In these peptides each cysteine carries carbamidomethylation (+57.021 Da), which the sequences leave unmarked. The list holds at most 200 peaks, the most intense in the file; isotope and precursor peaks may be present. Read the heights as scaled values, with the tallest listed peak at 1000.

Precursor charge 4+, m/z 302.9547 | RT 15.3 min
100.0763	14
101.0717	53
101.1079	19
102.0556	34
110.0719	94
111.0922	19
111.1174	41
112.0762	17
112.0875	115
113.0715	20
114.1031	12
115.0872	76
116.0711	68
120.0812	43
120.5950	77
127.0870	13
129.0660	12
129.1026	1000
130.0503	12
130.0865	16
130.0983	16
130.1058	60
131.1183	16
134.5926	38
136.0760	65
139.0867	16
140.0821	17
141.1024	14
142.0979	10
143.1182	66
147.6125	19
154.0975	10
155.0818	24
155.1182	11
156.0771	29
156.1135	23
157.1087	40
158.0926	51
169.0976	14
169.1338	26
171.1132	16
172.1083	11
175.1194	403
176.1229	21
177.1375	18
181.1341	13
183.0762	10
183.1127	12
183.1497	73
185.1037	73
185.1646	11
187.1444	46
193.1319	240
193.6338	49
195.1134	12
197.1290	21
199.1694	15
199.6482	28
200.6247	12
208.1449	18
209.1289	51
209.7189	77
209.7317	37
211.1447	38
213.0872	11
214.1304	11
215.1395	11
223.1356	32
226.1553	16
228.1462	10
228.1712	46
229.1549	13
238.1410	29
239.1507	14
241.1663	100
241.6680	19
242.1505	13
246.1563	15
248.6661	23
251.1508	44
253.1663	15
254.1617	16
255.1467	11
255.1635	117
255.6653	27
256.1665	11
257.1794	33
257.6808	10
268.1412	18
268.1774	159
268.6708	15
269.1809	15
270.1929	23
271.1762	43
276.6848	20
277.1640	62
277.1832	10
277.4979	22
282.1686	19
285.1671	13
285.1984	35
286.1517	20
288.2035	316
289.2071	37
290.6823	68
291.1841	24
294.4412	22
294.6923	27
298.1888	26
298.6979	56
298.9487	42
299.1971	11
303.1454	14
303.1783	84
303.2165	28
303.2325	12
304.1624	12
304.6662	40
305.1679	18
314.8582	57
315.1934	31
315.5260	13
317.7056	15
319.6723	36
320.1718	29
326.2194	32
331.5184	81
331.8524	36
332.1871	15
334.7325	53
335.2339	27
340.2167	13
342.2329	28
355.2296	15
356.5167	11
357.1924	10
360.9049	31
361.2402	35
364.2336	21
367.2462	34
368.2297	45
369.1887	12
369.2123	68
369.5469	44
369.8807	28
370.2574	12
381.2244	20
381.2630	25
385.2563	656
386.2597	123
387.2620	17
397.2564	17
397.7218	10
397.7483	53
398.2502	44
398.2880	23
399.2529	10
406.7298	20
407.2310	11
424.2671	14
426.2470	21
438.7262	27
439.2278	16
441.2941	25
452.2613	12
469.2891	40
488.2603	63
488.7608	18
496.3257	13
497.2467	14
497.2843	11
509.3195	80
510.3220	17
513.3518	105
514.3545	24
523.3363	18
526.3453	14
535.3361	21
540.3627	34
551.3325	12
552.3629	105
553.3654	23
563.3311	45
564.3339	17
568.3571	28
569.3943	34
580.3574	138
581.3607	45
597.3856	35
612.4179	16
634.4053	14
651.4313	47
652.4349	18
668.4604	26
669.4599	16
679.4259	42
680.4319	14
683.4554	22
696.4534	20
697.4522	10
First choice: KRLQAVKPLR, secure
PTMs: none
Elemental formula: C54H101N19O12
Theoretical neutral mass: 1207.7877 Da
Mass error: +1.6 ppm
Matched intensity: 47%
Peptide ends: one end was not made by the enzyme
Stretches of unproven order: R2-L3
Fragment matches: y1 175.12, y2 288.20, y3 385.26, y3(2+) 193.13, y4 513.35, y4(2+) 257.18, y5 612.42, y6 683.46, y6(2+) 342.23, y7(3+) 271.18, y9(3+) 360.90, b3 398.29, b3(2+) 199.65, b4 526.35, b5 597.39, b6 696.45, y1-H2O 157.11, y1-NH3 158.09, y2-H2O 270.19, y3-H2O 367.25, y3-NH3 368.23, y4-NH3 496.33, y4-NH3(2+) 248.67, y7-NH3(2+) 397.75, b2-NH3 268.18, b2-NH3(2+) 134.59, b3-NH3 381.26, b4-NH3 509.32, b4-NH3(2+) 255.16, b5-NH3 580.36, b5-NH3(2+) 290.68, b6-NH3 679.43, b6-NH3(2+) 340.22, a1 101.11, a6 668.46, precursor-NH3(4+) 298.70, internal AV-CO 143.12, internal AV 171.11, internal PL-CO 183.15, internal PL 211.14, internal KP 226.16, internal VK 228.17, internal LQ 242.15, internal RLQ 398.25, internal RLQA 469.29, immonium Q 101.07, immonium R-NH3 112.09, y1 iso1 176.12, y3(2+) iso1 193.63, b4-NH3(2+) iso1 255.67, b4-NH3(2+) iso2 256.17, y4(2+) iso1 257.68, b2-NH3 iso1 269.18, y2 iso1 289.21, b5-NH3(2+) iso1 291.18, precursor-NH3(4+) iso1 298.95, precursor-NH3(4+) iso2 299.20, y9(3+) iso1 361.24, y3 iso1 386.26, y3 iso2 387.26, internal RLQ iso1 399.25, b4-NH3 iso1 510.32, y4 iso1 514.35, b5-NH3 iso1 581.36, a6 iso1 669.46, b6-NH3 iso1 680.43, b6 iso1 697.45

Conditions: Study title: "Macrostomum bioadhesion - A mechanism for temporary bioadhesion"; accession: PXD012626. The specimen is from Macrostomum lignano. Conditions of this sample: strain: DV1; material: tail tissue; extract: deglycosylated. Proteolysis was carried out with Lys-N. Run on Q Exactive, fragmented with HCD.